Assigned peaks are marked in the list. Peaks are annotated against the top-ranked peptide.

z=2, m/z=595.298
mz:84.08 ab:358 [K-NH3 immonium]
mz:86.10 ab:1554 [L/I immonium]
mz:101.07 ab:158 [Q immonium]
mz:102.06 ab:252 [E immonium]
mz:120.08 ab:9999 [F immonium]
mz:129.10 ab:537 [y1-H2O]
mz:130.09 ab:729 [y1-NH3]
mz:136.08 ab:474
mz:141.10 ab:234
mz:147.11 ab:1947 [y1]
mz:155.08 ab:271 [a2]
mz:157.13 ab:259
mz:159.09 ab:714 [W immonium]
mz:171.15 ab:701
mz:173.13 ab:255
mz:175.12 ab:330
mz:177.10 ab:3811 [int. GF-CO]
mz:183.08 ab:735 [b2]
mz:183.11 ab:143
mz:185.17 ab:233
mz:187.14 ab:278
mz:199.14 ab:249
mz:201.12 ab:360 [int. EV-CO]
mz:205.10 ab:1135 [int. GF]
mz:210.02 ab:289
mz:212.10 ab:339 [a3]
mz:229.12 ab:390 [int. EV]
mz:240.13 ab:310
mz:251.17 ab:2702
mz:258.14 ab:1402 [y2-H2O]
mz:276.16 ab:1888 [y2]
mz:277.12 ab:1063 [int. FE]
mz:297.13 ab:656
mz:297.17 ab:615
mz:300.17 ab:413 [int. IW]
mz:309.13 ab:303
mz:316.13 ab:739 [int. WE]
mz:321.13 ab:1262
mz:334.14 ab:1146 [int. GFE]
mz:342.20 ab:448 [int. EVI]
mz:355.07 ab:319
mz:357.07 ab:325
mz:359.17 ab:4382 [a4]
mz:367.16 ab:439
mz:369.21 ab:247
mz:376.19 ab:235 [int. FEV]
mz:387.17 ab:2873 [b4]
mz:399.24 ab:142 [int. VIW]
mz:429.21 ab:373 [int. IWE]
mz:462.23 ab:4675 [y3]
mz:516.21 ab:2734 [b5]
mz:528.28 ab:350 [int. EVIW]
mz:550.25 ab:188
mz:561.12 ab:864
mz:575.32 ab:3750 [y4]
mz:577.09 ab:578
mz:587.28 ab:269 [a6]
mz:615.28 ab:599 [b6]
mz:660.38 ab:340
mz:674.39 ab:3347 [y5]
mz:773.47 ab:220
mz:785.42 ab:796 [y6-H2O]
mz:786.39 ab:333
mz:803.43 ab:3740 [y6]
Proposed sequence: [-17.0265]-QAGFEVIWEK
Confidence in the match: confident
Alternative assignments: none close
Formula: C57H80N12O16; Monoisotopic mass: 1188.5815 Da; Intensity explained: 82%; Cleavages seen: 7 of 9; Measured neutral mass: 1188.581 Da; Stretches of unproven order: Q1-A2, G3-F4

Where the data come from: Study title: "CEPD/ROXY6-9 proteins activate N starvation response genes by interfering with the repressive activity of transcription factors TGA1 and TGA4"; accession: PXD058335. organism=Arabidopsis thaliana. Experimental condition: strain: Col-0; material: root; treatment: biotin 150 µM, 1 h; extract: streptavidin pull-down of biotinylated proteins. Protein digestion was performed with trypsin. Tandem mass spectra were obtained on Q Exactive HF. Fragment m/z values are singly charged equivalents where a charge could be assigned, and as recorded otherwise.